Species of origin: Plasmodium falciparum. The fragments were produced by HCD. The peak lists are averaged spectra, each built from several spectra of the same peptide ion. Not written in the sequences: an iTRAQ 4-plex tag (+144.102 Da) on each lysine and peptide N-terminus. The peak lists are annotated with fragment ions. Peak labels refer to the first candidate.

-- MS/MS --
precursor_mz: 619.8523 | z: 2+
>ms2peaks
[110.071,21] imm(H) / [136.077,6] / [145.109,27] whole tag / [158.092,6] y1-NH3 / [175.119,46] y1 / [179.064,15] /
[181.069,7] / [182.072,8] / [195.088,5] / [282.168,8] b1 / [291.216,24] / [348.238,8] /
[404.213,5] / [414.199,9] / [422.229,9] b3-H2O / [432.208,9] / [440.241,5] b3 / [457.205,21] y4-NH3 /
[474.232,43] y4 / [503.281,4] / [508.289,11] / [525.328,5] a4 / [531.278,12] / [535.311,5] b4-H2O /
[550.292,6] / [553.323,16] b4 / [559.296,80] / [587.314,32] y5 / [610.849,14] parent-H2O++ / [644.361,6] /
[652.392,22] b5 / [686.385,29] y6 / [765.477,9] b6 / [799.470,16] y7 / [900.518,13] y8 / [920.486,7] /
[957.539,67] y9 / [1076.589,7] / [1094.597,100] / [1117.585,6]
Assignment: HGTLVLPSDR (prob. 99%)
Bond coverage: 7 of 9